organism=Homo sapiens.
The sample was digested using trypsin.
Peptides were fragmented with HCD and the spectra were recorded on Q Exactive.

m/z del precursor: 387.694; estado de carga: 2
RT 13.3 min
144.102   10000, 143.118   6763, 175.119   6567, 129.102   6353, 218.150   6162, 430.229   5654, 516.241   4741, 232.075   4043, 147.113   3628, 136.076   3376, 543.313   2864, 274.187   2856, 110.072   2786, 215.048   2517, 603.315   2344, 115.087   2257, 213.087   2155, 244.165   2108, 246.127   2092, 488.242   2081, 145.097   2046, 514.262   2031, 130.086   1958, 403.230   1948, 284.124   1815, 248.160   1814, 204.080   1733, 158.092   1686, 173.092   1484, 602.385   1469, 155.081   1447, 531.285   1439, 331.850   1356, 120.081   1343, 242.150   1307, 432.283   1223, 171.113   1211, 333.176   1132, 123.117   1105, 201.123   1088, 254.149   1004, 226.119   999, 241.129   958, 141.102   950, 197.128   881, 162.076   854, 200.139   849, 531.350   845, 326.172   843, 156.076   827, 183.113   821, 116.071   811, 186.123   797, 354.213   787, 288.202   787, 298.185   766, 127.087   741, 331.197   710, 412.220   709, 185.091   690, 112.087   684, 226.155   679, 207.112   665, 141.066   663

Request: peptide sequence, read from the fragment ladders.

Precursor m/z 387.694 at 2+ works out to 773.373 Da neutral mass.

Reading from the C-terminal end, the y series starts at water plus a proton (19.018):
y1 147.113: +128.095 = K
y2 218.150: +71.037 = A
y3 333.176: +115.026 = D
y4 430.229: +97.053 = P
y5 543.313: +113.084 = L/I
MH+ minus the last y ion: 231.07 = a gap consistent with A + C(+57.02)

From these steps alone: [231.07 Da]LPDAK. L stands for leucine or isoleucine, which have the same mass.

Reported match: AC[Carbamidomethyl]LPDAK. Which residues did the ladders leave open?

Gap 231.07 -> AC[Carbamidomethyl] (231.068)
Whole peptide: calculated 773.374 Da, measured 773.373.

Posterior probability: 0.99
Marked peaks: 129.102 (y1-18); 218.150 (y2); 430.229 (y4); 232.075 (b2); 147.113 (y1); 543.313 (y5); 130.086 (y1-17); 284.124 (int. PDA); 204.080 (a2); 333.176 (y3); 201.123 (y2-17); 200.139 (y2-18); 326.172 (int. LPD); 412.220 (y4-18)